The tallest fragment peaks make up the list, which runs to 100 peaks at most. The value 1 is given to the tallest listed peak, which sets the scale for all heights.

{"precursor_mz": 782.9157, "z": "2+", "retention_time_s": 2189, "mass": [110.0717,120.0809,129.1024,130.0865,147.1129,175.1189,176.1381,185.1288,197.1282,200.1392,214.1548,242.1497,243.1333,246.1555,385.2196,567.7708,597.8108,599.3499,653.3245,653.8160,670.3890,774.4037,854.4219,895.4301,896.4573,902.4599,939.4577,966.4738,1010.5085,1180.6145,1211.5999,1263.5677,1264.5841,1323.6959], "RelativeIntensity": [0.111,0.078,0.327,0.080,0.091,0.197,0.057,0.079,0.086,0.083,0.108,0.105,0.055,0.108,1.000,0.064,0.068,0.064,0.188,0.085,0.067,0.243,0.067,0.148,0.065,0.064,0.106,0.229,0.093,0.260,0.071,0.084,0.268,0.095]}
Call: RLDPHFEAPNQIK
Confidence: 0.90
Close rivals: none
Mods: none | Calculated monoisotopic mass: 1563.8158 Da | Share of listed intensity explained: 63% | Backbone bonds with an ion: 5 of 12 | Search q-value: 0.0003 | Protein: Glutamine synthetase (glnA, Q1DDV0) | Organism: Myxococcus xanthus | Residues the ladder does not order: R1-D3, P4-E7, P9-Q11
Ions assigned: 110.0717 imm H; 120.0809 imm F; 129.1024 y1-H2O; 130.0865 y1-NH3; 147.1129 y1; 214.1548 QI-CO internal; 242.1497 QI internal; 385.2196 b3; 599.3499 y5; 653.3245 b11++; 670.3890 y6; 774.4037 precursor-NH3++; 895.4301 b7; 966.4738 b8; 1180.6145 y10

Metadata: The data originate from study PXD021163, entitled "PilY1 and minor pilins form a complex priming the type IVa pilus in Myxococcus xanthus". The biological material was derived from Myxococcus xanthus DK 1622. Sample details: strain: DK1622 derivative. enzyme=trypsin. Measurements were performed with Q Exactive as the instrument.